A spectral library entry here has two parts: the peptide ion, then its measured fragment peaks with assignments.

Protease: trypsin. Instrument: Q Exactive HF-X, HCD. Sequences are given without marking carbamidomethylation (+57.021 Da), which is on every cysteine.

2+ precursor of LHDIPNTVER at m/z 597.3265
110.073 342 Imm-H
129.104 205
147.115 91
166.064 293
175.122 272 y1+
199.183 340
223.159 220 a2+
227.179 115
233.135 90
234.126 253
237.126 117
249.094 155
251.154 903 b2+
253.097 166 int. HD
265.122 85
348.171 81 b3-H2O+
366.182 783 b3+
408.691 137
451.272 97 a4+
479.268 156 b4+
480.244 153
494.269 96
540.783 623 y9++
543.323 116
564.287 92
579.299 106
579.810 138
580.292 111
679.318 94
715.383 999 y6+
745.420 167
816.375 80
828.470 348 y7+
833.428 83
839.362 115
844.498 82
904.411 160
943.498 897 y8+
945.533 122
968.404 222
Match confidence: almost certain, 99%

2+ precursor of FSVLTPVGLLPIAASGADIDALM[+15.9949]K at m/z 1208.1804
169.136 90 int. PV-CO
197.131 97 int. PV
215.142 115 int. LT
235.111 88 b2+
254.153 116 int. PVG
294.152 102 y2+
316.170 424 b3-H2O+
334.181 220 b3+
339.245 136
365.223 125
367.239 368 int. PVGL
383.232 150
399.208 88
417.219 248
431.233 117
447.266 122 b4+
452.332 159
478.275 132 y4+
480.325 406 int. PVGLL
512.294 187
530.305 258 b5-H2O+
548.315 198 b5+
581.375 138
593.305 110 y5+
706.389 103 y6+
896.536 128 b9-H2O+
914.547 115 b9+
934.527 159 y19++
949.477 85 y9+
1009.620 121 b10-H2O+
1027.634 110 b10+
1036.512 141 y10+
1107.549 139 y11+
1178.589 156 y12+
1324.729 353 y14-CH4SO+
1388.728 999 y14+
1501.817 193 y15+
1671.921 100 y17+
1868.058 194 y19+
1870.018 89
Match confidence: highly likely, 90%
Other possibilities: FSVLTPVGLLPIAASGADIDSLMK, less likely, 5%

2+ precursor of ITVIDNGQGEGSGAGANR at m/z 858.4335
175.121 96 y1+
185.168 110
187.147 115 a2+
197.131 283 b2-H2O+
201.127 96 int. TV
215.142 286 b2+
289.166 125 y2+
296.201 926 b3-H2O+
314.212 296 b3+
328.191 82 int. VID
399.303 125
417.226 269 y4+
488.265 82 y5+
495.155 92
510.277 91
512.182 207
536.800 103
537.303 180
542.327 83 b5+
545.287 209 y6+
624.283 104
625.270 318
632.319 102 y7+
689.342 451 y8+
701.830 87 y15++
708.378 122
779.419 114
818.388 140 y9+
848.940 241
849.436 298
875.409 632 y10+
976.544 100
1003.470 146 y11+
1060.492 389 y12+
1072.594 502
1073.597 999
1174.535 329 y13+
1272.541 137 y14-NH3+
1289.565 685 y14+
1402.649 230 y15+
Match confidence: almost certain, 99%

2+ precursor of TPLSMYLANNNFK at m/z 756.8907
104.055 131 Imm-M
110.073 249
120.083 276 Imm-F
129.104 284 y1-H2O+
130.089 194 y1-NH3+
147.115 364 y1+
171.115 907 a2+
183.152 519 int. PL-CO
199.111 914 b2+
201.126 152 int. LS
211.147 404 int. PL
280.170 176 int. PLS-H2O
294.185 441 y2+
298.181 323 int. PLS
300.927 144
312.196 580 b3+
381.218 476 b4-H2O+
399.229 540 b4+
408.233 202 y3+
497.287 125
512.260 288 b5-H2O+
513.241 130
522.277 237 y4+
530.274 150 b5+
636.319 390 y5+
644.324 169
675.330 160 b6-H2O+
690.333 134 y6-NH3+
693.335 147 b6+
706.365 258 y12++
707.358 844 y6+
708.351 256
747.908 135
820.443 675 y7+
945.500 151
983.509 919 y8+
1001.567 336
1114.551 537 y9+
1201.584 999 y10+
1314.669 338 y11+
Match confidence: almost certain, 99%